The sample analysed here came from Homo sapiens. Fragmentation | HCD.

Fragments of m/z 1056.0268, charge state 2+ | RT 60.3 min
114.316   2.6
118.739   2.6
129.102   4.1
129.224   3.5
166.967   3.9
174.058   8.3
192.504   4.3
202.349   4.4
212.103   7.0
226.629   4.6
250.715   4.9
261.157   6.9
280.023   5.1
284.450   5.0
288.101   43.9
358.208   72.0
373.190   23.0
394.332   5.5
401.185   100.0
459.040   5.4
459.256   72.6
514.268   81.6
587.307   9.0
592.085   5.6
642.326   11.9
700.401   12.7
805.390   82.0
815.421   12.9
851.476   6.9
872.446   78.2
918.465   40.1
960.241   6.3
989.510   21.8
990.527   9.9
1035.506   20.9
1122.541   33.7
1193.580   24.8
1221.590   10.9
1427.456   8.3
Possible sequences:
#1 [Acetyl]-MNLIQYIASYGDLQTPNK, near certain, 99%
Mods: acetylation on the N-terminus; Molecular formula: C94H147N23O30S; Calculated monoisotopic mass: 2110.0405 Da; Matched intensity: 84%; Cleavages seen: 15 of 17; Taxon: Homo sapiens; Precursor neutral mass: 2110.039 Da; Order not shown by the fragments: L13-Q14, N17-K18
Identified fragments: 129.102 is y1-18; 174.058 is b1; 212.103 is int. PN; 261.157 is y2; 288.101 is b2; 358.208 is y3; 373.190 is a3; 401.185 is b3; 459.256 is y4; 514.268 is b4; 642.326 is b5; 700.401 is y6; 805.390 is b6; 815.421 is y7; 872.446 is y8; 989.510 is b8; 1035.506 is y9; 1122.541 is y10; 1193.580 is y11; 1221.590 is b10-18